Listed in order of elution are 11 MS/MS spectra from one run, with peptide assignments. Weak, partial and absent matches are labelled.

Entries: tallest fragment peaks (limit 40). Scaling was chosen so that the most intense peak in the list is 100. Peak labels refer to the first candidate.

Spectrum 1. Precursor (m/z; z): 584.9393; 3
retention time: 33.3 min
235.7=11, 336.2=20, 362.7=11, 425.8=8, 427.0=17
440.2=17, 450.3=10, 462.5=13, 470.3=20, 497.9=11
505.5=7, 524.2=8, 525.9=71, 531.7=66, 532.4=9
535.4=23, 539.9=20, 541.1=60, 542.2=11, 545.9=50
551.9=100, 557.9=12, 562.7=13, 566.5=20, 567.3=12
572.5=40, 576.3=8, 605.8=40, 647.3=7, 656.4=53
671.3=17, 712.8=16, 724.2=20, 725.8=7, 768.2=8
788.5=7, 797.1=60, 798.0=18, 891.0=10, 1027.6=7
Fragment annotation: 470.3 y4, 235.7 y4^2+, 724.2 y6 +SS[Phospho], 362.7 y6^2+, 427.0 y7^2+ +Q, 462.5 y8^2+ +A, 497.9 y9^2+ +A, 562.7 y10^2+ +E, 605.8 y11^2+ +S, 656.4 y12^2+ +T, 712.8 y13^2+ +L, 797.1 y15^2+ +PA, 440.2 b5, 541.1 b6 +T, 450.3 b10^2+, 1027.6 b11 +Q, 557.9 b12^2+ +S, 647.3 y12-H2O^2+, 505.5 b11-H2O^2+, 551.9 precursor-H3PO4^3+, 542.2 b6 iso1
Peptide matches: {"GTPALTSEAAQSS[Phospho]PPTR selected as M+2": "strong", "GTPALTSEAAQS[Phospho]SPPTR selected as M+2": "very weak"}
Positional isomers that this scan does not fully resolve.
Modifications: phosphorylation on S13
Molecular formula: C69H116N21O30P
Neutral mass: 1751.796 Da (M+2 peak)

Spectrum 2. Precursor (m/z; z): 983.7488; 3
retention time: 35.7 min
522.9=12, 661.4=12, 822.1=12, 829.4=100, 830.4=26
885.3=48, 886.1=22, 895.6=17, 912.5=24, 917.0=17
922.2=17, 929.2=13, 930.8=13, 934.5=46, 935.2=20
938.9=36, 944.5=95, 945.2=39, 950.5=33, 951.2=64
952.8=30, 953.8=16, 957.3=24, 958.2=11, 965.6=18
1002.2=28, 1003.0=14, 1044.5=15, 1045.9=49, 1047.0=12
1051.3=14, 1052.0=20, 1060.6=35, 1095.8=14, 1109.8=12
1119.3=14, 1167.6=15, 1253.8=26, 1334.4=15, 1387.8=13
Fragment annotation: 661.4 y6, 829.4 y8 +PA, 957.3 y9 +Q, 1044.5 y10 +S, 522.9 y10^2+, 930.8 y16^2+, 1045.9 y19^2+ +SGS, 1167.6 y22^2+ +GSV, 1253.8 y24^2+ +GD, 945.2 b10, 952.8 b18^2+, 1060.6 b20^2+ +SQ, 1387.8 b27^2+, 1051.3 b20-H2O^2+, 1002.2 b11 or y18^2+, 1095.8 y20^2+ or b22-H3PO4^2+, 951.2 precursor-H3PO4^3+, 830.4 y8 iso1, 958.2 y9 iso1
Peptide matches: {"ALEEGDGSVSGSS[Phospho]PRS[Phospho]DISQPASQDGVR selected as M+1": "very weak", "ALEEGDGSVSGS[Phospho]S[Phospho]PRSDISQPASQDGVR selected as M+1": "very weak", "ALEEGDGSVSGS[Phospho]SPRS[Phospho]DISQPASQDGVR selected as M+1": "very weak", "ALEEGDGSVS[Phospho]GSS[Phospho]PRSDISQPASQDGVR selected as M+1": "very weak"}
Positional isomers that this scan does not fully resolve.
Neutral mass: 2948.225 Da (M+1 peak)

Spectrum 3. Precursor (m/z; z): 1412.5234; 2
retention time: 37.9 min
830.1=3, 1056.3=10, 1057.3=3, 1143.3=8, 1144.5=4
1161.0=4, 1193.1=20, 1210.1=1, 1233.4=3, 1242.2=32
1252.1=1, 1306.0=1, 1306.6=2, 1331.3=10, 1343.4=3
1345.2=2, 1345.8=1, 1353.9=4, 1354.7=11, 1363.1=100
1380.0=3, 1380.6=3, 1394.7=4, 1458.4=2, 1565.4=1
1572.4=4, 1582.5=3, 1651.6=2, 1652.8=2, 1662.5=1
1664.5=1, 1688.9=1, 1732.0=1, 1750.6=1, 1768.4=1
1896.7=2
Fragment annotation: 830.1 y6, 1056.3 y8 +PE, 1143.3 y9 +S, 1343.4 y11 +SL, 1572.4 y13 +DN, 1242.2 y21^2+, 1354.7 y23^2+ +PE, 1582.5 b16-H3PO4, 1662.5 b16-H2O, 1193.1 y20^2+ or y21-H3PO4^2+, 1363.1 precursor-H3PO4^2+, 1057.3 y8 iso1, 1144.5 y9 iso1
Peptide matches: {"GGPEPPAS[Phospho]SEM[Oxidation]DDNSLSPEAC[Carbamidomethyl]YEC[Carbamidomethyl]K selected as M+1": "weak", "GGPEPPASS[Phospho]EM[Oxidation]DDNSLSPEAC[Carbamidomethyl]YEC[Carbamidomethyl]K selected as M+1": "weak"}
Positional isomers that this scan does not fully resolve.
Neutral mass: 2823.032 Da (M+1 peak)

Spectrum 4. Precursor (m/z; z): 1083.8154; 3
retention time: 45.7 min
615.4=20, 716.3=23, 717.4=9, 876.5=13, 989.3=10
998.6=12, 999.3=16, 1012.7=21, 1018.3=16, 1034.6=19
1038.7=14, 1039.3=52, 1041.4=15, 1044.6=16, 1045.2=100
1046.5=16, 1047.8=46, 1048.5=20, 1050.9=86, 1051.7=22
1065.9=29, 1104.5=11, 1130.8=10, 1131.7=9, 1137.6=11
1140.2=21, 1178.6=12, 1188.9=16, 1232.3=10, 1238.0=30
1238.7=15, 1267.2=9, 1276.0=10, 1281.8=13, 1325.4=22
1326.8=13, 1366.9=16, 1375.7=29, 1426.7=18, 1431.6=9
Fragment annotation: 615.4 y5, 716.3 y6 +T, 1047.8 y17^2+, 1104.5 y18^2+ +I, 1140.2 y19^2+ +A, 1238.0 y21^2+ +PV, 1281.8 y22^2+ +S, 1325.4 y23^2+ +S, 1375.7 y24^2+ +T, 1041.4 b11, 1130.8 b21^2+, 1267.2 b23^2+ +LC[Carbamidomethyl], 1276.0 y23-H3PO4^2+, 1426.7 y26-H3PO4^2+, 1137.6 b12-NH3, 876.5 y7 or b18-H3PO4^2+, 989.3 y8 or y27-H3PO4^3+, 1039.3 y17-H2O^2+ or y17-NH3^2+, 1050.9 precursor-H3PO4^3+, 717.4 y6 iso1
Peptide matches: {"QGLAETSSPVAISLRS[Phospho]DGS[Phospho]ENLC[Carbamidomethyl]TPQQSR selected as M+1": "very weak", "QGLAETSSPVAIS[Phospho]LRSDGS[Phospho]ENLC[Carbamidomethyl]TPQQSR selected as M+1": "very weak", "QGLAETSSPVAIS[Phospho]LRS[Phospho]DGSENLC[Carbamidomethyl]TPQQSR selected as M+1": "very weak"}
Positional isomers that this scan does not fully resolve.
Neutral mass: 3248.424 Da (M+1 peak)

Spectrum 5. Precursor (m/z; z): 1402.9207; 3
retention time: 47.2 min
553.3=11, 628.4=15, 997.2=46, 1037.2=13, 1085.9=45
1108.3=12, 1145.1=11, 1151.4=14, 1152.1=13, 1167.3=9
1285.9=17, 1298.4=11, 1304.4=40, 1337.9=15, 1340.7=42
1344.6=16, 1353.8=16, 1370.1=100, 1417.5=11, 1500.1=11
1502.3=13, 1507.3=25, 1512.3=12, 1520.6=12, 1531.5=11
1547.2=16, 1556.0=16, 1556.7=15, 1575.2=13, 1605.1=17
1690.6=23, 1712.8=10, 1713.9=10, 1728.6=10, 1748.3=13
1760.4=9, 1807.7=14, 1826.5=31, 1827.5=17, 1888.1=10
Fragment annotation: 628.4 y5, 997.2 y9, 1085.9 y20^2+, 1151.4 y21^2+ +M, 1690.6 y30^2+, 1748.3 y31^2+ +D, 1340.7 y36^3+, 1167.3 b21^2+, 1888.1 b35^2+, 1304.4 b12-H2O, 1037.2 y20-H3PO4^2+ or y19^2+, 1285.9 b24-H2O^2+ or b24-NH3^2+, 1500.1 b27^2+ or b28-H3PO4^2+, 1520.6 y27^2+ or y14-H3PO4, 1605.1 b29^2+ or b30-H3PO4^2+, 1370.1 precursor-H3PO4^3+
Peptide matches: {"ADPQDLADPQDRGDS[Phospho]QDMPSLPGTS[Phospho]DEPIPSGQPVC[Carbamidomethyl]PR selected as M+1": "weak", "ADPQDLADPQDRGDS[Phospho]QDMPS[Phospho]LPGTSDEPIPSGQPVC[Carbamidomethyl]PR selected as M+1": "very weak", "ADPQDLADPQDRGDS[Phospho]QDMPSLPGT[Phospho]SDEPIPSGQPVC[Carbamidomethyl]PR selected as M+1": "very weak"}
Positional isomers that this scan does not fully resolve.
Neutral mass: 4205.740 Da (M+1 peak)

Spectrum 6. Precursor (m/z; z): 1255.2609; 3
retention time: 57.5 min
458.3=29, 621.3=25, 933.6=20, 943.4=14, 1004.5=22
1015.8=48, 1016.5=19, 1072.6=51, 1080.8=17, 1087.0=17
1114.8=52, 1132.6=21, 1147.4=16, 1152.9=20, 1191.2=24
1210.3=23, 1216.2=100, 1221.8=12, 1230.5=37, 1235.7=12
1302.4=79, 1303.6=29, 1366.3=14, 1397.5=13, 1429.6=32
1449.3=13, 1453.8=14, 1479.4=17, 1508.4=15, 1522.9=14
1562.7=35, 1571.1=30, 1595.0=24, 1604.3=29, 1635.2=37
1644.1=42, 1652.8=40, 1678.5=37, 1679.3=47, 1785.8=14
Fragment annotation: 458.3 y3 +PWR, 621.3 y4 +Y, 933.6 y7 +QAL, 1004.5 y8 +A, 1132.6 y9 +Q, 1015.8 y18^2+, 1302.4 y23^2+, 1429.6 y25^2+ +SS[Phospho], 1508.4 y27^2+ +TG, 1087.0 y30^3+ +ATA, 1678.5 y31^2+ +P, 1152.9 y32^3+ +T, 1230.5 b24^2+, 1479.4 b29^2+, 1571.1 b31^2+ +AL, 1652.8 b32^2+ +Y, 1221.8 b24-H2O^2+, 1210.3 b25-H3PO4^2+, 1366.3 b28-H3PO4^2+, 1604.3 b32-H3PO4^2+, 1562.7 b31-H2O^2+ or b31-NH3^2+, 1785.8 b34-NH3^2+ or b34-H2O^2+
Peptide matches: {"SAFTPATATGSS[Phospho]PS[Phospho]PVLGQGEKVEGLQAQALYPWR selected as M+2": "weak", "SAFTPATATGS[Phospho]SPS[Phospho]PVLGQGEKVEGLQAQALYPWR selected as M+2": "very weak", "SAFTPATATGS[Phospho]S[Phospho]PSPVLGQGEKVEGLQAQALYPWR selected as M+2": "very weak"}
Positional isomers that this scan does not fully resolve.
Neutral mass: 3762.761 Da (M+2 peak)

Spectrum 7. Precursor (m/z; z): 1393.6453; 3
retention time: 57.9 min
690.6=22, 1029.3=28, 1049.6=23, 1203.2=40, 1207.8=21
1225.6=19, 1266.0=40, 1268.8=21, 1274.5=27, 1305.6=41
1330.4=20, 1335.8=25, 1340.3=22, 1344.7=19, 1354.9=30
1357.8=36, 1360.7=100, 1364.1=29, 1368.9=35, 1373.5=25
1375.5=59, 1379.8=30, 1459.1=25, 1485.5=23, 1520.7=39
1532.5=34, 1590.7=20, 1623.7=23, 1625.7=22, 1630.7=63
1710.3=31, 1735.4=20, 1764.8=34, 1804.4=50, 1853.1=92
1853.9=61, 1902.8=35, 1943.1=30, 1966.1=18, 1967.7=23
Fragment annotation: 1305.6 y11, 1630.7 y14 +PID, 1625.7 y29^2+, 1853.1 y33^2+, 1902.8 y34^2+ +V, 1379.8 b26^2+, 1207.8 y11-H3PO4, 1344.7 y25-H3PO4^2+, 1375.5 b13-NH3, 1049.6 b20-H2O^2+, 1225.6 b24-H3PO4^2+, 1967.7 b37-H3PO4^2+, 1274.5 b24^2+ or b25-H3PO4^2+, 1804.4 y33-H3PO4^2+ or y32^2+, 1360.7 precursor-H3PO4^3+
Peptide matches: {"GQSTVPPC[Carbamidomethyl]TAS[Phospho]PEPVKAAEQMSTLPIDAPS[Phospho]PLENLEQK selected as M+1": "weak", "GQSTVPPC[Carbamidomethyl]TASPEPVKAAEQMS[Phospho]TLPIDAPS[Phospho]PLENLEQK selected as M+1": "very weak"}
Positional isomers that this scan does not fully resolve.
Neutral mass: 4177.914 Da (M+1 peak)

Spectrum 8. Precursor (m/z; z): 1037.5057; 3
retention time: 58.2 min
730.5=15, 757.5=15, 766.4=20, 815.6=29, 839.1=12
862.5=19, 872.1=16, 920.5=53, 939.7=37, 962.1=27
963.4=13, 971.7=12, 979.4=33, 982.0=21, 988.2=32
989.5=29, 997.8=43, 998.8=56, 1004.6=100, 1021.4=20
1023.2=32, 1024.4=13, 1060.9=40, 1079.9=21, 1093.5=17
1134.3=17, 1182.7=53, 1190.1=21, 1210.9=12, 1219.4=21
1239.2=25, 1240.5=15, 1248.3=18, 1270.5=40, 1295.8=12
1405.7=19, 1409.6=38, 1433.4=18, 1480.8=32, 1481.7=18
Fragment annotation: 1433.4 y12, 815.6 y14^2+ +PV, 872.1 y15^2+ +L, 920.5 y16^2+ +P, 1060.9 y19^2+ +PAL, 1182.7 y21^2+ +SR, 1239.2 y22^2+ +I, 1295.8 y23^2+ +L, 1409.6 y25^2+ +DL, 989.5 b8, 1270.5 b11 +PAL, 1480.8 b13 +PL, 839.1 b15^2+ +PV, 963.4 y18-H3PO4^2+, 1190.1 y22-H3PO4^2+ or b22-H2O^2+, 1004.6 precursor-H3PO4^3+, 1481.7 b13 iso1
Peptide matches: {"YQDLLISRPALPLPVGS[Phospho]PSSQPES[Phospho]LER selected as M+1": "very weak", "YQDLLISRPALPLPVGS[Phospho]PSS[Phospho]QPESLER selected as M+1": "very weak", "YQDLLISRPALPLPVGS[Phospho]PS[Phospho]SQPESLER selected as M+1": "very weak"}
Positional isomers that this scan does not fully resolve.
Neutral mass: 3109.495 Da (M+1 peak)

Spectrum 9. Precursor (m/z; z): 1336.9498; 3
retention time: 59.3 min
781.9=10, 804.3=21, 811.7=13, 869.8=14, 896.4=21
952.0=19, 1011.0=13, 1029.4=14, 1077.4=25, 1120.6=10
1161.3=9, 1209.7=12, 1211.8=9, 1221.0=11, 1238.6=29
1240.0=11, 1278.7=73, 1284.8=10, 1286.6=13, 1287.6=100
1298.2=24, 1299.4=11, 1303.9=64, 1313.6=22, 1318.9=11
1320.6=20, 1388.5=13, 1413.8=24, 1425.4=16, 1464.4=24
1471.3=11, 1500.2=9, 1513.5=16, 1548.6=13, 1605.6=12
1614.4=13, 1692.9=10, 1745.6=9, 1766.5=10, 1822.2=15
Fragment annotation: 896.4 y17^2+, 1513.5 y28^2+, 1548.6 y29^2+ +A, 1605.6 y30^2+ +L, 1692.9 b16, 1238.6 y12-H2O, 952.0 y18-H2O^2+, 1413.8 y27-H3PO4^2+, 1464.4 y28-H3PO4^2+, 1303.9 precursor-H3PO4^3+
Peptide matches: {"LQDISELLATGVGLS[Phospho]DS[Phospho]EVEPDGEHNTTELPQAVAGR selected as M+1": "very weak", "LQDISELLATGVGLS[Phospho]DSEVEPDGEHNT[Phospho]TELPQAVAGR selected as M+1": "very weak", "LQDISELLATGVGLS[Phospho]DSEVEPDGEHNTT[Phospho]ELPQAVAGR selected as M+1": "very weak", "LQDISELLATGVGLSDS[Phospho]EVEPDGEHNT[Phospho]TELPQAVAGR selected as M+1": "very weak"}
Positional isomers that this scan does not fully resolve.
Neutral mass: 4007.828 Da (M+1 peak)

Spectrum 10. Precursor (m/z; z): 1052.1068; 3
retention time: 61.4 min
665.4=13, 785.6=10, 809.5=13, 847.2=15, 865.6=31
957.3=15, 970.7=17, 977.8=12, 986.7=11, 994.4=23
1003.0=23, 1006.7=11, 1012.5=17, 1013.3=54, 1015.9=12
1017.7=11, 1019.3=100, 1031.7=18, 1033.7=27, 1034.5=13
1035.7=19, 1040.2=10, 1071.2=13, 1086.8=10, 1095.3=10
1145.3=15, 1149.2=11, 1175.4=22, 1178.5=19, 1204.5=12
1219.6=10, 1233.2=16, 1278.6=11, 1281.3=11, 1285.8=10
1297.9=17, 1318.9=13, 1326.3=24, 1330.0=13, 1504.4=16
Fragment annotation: 665.4 y6, 865.6 y8 +SL, 994.4 y9 +E, 1233.2 y21^2+, 1326.3 y23^2+ +AD, 1071.2 b19-H2O^2+
Peptide matches: {"VSESVADDSSSRDS[Phospho]FTQS[Phospho]LESLTSGLC[Carbamidomethyl]K selected as M+2": "very weak", "VSESVADDS[Phospho]SSRDSFTQS[Phospho]LESLTSGLC[Carbamidomethyl]K selected as M+2": "very weak", "VSESVADDSS[Phospho]SRDSFTQS[Phospho]LESLTSGLC[Carbamidomethyl]K selected as M+2": "very weak", "VSESVADDSSS[Phospho]RDSFTQS[Phospho]LESLTSGLC[Carbamidomethyl]K selected as M+2": "very weak"}
Positional isomers that this scan does not fully resolve.
Neutral mass: 3153.299 Da (M+2 peak)

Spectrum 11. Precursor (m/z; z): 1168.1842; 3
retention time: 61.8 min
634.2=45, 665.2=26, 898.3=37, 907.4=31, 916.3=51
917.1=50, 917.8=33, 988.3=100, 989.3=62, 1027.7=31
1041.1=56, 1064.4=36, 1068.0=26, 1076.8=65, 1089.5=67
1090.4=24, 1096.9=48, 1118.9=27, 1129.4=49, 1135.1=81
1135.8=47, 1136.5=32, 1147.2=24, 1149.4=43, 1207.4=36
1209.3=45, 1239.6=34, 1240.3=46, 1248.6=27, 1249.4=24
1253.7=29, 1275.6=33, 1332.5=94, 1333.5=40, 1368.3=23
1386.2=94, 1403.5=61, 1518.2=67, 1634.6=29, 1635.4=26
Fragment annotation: 665.2 y5, 988.3 y8 +PLL, 1089.5 y9 +T, 1275.6 y11 +DA, 1332.5 y12 +G, 1403.5 y13 +A, 916.3 y17^2+, 1253.7 y23^2+, 1240.3 b10, 1207.4 b22^2+, 634.2 b6-H3PO4, 898.3 b8-H3PO4, 1248.6 b23-H2O^2+, 1135.1 precursor-H3PO4^3+, 989.3 y8 iso1, 1090.4 y9 iso1, 1333.5 y12 iso1
Peptide matches: {"LTPRPS[Phospho]PS[Phospho]PM[Oxidation]IESTPMSIAGDATPLLDEMDR selected as M+1": "very weak", "LT[Phospho]PRPSPS[Phospho]PM[Oxidation]IESTPMSIAGDATPLLDEMDR selected as M+1": "very weak", "LT[Phospho]PRPS[Phospho]PSPM[Oxidation]IESTPMSIAGDATPLLDEMDR selected as M+1": "very weak", "LTPRPS[Phospho]PS[Phospho]PMIESTPM[Oxidation]SIAGDATPLLDEMDR selected as M+1": "very weak"}
Positional isomers that this scan does not fully resolve.
Neutral mass: 3501.531 Da (M+1 peak)

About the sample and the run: Taxon: Mus musculus. Recorded for this sample: run type: fraction series; material: testis; extract: phosphopeptides, SCX-IMAC enrichment; fraction: 4. The digestion used trypsin. Precursors were fragmented using CID; instrument: LTQ Orbitrap. The fragment scans are low resolution (about ±0.5 m/z).